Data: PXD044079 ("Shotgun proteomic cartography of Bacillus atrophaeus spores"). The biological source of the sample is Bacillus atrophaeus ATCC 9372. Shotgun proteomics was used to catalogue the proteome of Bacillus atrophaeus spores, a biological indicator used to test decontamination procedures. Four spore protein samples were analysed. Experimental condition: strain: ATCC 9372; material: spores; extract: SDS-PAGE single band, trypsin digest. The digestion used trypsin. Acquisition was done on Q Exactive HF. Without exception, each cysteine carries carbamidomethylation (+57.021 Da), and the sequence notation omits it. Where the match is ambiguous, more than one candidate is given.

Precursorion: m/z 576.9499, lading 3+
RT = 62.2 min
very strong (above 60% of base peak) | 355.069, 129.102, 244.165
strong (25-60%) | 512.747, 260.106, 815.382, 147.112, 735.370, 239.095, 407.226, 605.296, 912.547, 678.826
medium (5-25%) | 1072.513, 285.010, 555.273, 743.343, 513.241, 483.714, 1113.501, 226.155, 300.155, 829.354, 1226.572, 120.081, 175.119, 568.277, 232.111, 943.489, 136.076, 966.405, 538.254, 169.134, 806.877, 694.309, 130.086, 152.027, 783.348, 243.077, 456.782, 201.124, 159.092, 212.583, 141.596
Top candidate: VCLFHEDLDRAEPK
Conf.: 99%
Modifications: only the fixed ones
Molecular formula: C75H117N21O24S
Calculated mass: 1727.8301 Da
Precursor error: -1.3 ppm
Peak labels: [(147.112, "y1"), (244.165, "y2"), (943.489, "y8"), (605.296, "y10 2+"), (735.370, "y12 2+"), (815.382, "y13 2+"), (260.106, "b2"), (678.826, "b11 2+"), (743.343, "b12 2+"), (129.102, "y1-H2O"), (130.086, "y1-NH3"), (226.155, "y2-H2O"), (806.877, "y13-NH3 2+"), (783.348, "b13-NH3 2+"), (232.111, "a2"), (120.081, "Imm-F")]